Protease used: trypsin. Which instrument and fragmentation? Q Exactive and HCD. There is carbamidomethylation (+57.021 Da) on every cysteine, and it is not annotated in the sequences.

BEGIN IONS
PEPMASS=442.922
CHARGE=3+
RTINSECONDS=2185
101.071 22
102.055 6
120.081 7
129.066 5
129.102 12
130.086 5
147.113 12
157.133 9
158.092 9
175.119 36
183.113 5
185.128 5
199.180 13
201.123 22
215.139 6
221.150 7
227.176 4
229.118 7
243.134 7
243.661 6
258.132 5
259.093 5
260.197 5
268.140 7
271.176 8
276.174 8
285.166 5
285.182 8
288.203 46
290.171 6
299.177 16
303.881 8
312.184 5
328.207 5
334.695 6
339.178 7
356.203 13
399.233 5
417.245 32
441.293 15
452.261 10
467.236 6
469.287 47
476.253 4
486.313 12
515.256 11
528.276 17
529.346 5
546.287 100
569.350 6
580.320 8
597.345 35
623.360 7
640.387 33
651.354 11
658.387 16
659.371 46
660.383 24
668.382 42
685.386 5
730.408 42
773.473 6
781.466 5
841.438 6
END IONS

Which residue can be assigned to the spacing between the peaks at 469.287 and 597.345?
A difference of 128.058 is observed; it matches glutamine (Q), residue mass 128.059.

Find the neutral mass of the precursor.
The calculation (m/z − 1.00728) × 3 returns 1325.744 Da.

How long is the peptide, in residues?
The peptide has 11 residues.

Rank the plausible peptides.
QRALQALEELR, high, 99%

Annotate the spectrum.
a1 = 101.071, imm(E) = 102.055, AL-CO internal = 157.133, y1-NH3 = 158.092, y1 = 175.119, AL internal = 185.128, LE-CO internal = 215.139, LE internal = 243.134, EE internal = 259.093, b2-NH3 = 268.140, y2-NH3 = 271.176, b2 = 285.166, y2 = 288.203, b5-H2O++ = 290.171, b5++ = 299.177, a3 = 328.207, b6++ = 334.695, b3-NH3 = 339.178, b3 = 356.203, y3-H2O = 399.233, y3 = 417.245, a4 = 441.293, b4-NH3 = 452.261, b4 = 469.287, y4-H2O = 528.276, y4 = 546.287, a5 = 569.350, b5-NH3 = 580.320, b5 = 597.345, a6 = 640.387, b6-NH3 = 651.354, y5 = 659.371, b6 = 668.382, y6 = 730.408, b7 = 781.466, y7-NH3 = 841.438